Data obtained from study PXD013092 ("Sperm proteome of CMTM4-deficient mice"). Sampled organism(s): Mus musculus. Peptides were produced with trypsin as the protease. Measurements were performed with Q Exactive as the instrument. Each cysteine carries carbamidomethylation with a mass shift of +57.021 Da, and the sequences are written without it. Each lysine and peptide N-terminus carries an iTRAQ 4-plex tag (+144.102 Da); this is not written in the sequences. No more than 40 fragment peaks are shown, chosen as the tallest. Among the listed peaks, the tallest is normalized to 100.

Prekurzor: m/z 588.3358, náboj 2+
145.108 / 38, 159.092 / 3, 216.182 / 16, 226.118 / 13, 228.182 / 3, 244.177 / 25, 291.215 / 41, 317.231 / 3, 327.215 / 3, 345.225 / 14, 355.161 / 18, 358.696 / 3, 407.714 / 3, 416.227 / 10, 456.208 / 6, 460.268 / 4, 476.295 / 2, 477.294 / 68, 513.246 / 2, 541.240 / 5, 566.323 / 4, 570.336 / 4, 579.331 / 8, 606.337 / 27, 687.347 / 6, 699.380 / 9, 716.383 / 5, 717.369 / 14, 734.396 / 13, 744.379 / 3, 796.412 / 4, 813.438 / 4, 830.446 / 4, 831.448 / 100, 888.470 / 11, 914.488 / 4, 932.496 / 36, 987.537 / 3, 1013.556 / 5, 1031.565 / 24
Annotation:
- 291.22: y1 +K
- 477.29: y2 +W
- 606.34: y3 +E
- 734.40: y4 +Q
- 831.45: y5 +P
- 416.23: y5^2
- 932.50: y6 +T
- 244.18: b1 +V
- 345.23: b2 +T
- 570.34: b4 +PQ
- 699.38: b5 +E
- 460.27: y2-NH3
- 716.38: y4-H2O
- 717.37: y4-NH3
- 358.70: y4-H2O^2
- 813.44: y5-H2O
- 407.71: y5-NH3^2
- 914.49: y6-H2O
- 327.22: b2-H2O
- 216.18: a1
- 317.23: a2
- 579.33: prec-H2O^2
- 226.12: int PQ
- 355.16: int PQE
- 456.21: int TPQE
- 541.24: int PQEW
- 159.09: immonium W
- 145.11: whole tag
Peptide candidates:
1) VTPQEWK - 99%
Modified residues: only the fixed ones
Chemical formula: C49[13C]6H86N12[15N]2O14
Monoisotopic mass: 1174.6590 Da
Share of listed intensity explained: 88%
Protein match: Cytochrome c oxidase subunit 7B, mitochondrial (Cox7b2, Q9D2H1)
Precursor neutral mass: 1174.657 Da
Residues whose order the peaks leave open: none